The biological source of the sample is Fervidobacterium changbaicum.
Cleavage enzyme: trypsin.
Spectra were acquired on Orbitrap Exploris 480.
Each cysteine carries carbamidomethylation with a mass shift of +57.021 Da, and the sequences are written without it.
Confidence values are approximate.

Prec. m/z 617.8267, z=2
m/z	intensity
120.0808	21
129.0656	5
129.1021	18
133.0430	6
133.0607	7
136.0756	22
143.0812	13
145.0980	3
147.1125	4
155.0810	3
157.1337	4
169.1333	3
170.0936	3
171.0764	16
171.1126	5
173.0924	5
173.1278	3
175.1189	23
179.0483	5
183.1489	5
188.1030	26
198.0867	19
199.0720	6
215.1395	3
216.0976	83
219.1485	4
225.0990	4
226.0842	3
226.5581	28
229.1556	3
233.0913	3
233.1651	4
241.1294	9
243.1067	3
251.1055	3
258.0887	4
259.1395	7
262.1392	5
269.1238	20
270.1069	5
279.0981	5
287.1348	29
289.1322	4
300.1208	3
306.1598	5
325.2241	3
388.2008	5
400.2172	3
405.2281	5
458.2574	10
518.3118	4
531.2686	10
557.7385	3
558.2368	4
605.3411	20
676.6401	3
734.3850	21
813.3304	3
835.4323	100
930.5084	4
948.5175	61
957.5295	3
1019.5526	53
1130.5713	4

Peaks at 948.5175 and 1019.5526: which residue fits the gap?
The observed gap, 71.0351, agrees with the residue mass of alanine (A), 71.0371.

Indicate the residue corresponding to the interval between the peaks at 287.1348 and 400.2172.
Gap of 113.0824 observed, consistent with residue mass 113.0841 for leucine or isoleucine (L/I).

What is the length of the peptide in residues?
It has 11 residues.

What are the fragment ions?
- 175.1189: y1 +R
- 306.1598: y2 +M
- 405.2281: y3 +V
- 518.3118: y4 +I
- 605.3411: y5 +S
- 734.3850: y6 +E
- 835.4323: y7 +T
- 948.5175: y8 +I
- 1019.5526: y9 +A
- 216.0976: b2 +NT
- 287.1348: b3 +A
- 400.2172: b4 +I
- 289.1322: y2-NH3
- 388.2008: y3-NH3
- 930.5084: y8-H2O
- 198.0867: b2-H2O
- 199.0720: b2-NH3
- 269.1238: b3-H2O
- 270.1069: b3-NH3
- 188.1030: a2
- 259.1395: a3
- 145.0980: internal-TA-CO
- 155.0810: internal-TA-H2O
- 173.0924: internal-TA
- 215.1395: internal-IT

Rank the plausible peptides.
NTAITESIVMR, 0.99

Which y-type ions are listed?
y1, y2, y3, y4, y5, y6, y7, y8 and y9.

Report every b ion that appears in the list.
b2, b3 and b4.